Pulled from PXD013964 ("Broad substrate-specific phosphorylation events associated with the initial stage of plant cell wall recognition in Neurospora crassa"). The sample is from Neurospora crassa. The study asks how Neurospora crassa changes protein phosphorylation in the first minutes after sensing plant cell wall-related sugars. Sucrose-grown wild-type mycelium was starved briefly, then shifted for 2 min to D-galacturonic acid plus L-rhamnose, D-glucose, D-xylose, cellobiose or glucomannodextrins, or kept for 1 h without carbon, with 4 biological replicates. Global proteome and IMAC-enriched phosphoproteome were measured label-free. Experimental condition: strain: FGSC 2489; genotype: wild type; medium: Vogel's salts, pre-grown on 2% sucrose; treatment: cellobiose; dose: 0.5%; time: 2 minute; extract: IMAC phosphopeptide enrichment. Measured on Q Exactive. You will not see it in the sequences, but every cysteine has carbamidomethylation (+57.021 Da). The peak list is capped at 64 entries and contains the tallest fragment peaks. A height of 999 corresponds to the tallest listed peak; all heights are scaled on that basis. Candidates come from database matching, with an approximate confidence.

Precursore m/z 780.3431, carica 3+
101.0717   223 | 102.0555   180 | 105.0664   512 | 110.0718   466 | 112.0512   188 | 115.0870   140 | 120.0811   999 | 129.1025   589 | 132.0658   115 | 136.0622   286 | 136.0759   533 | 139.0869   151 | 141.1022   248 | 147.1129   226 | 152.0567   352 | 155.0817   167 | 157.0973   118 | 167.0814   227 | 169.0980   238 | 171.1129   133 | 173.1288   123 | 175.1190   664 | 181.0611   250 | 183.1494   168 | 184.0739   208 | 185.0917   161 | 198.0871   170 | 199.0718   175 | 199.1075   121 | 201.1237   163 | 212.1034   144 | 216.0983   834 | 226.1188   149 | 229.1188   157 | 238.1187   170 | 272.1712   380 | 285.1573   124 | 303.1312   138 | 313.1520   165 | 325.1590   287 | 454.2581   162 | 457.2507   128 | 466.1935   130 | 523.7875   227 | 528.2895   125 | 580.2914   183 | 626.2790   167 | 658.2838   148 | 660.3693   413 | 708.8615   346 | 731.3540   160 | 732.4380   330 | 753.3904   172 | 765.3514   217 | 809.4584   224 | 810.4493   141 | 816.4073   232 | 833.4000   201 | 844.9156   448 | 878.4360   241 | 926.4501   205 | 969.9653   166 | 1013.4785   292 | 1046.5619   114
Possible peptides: no reliable match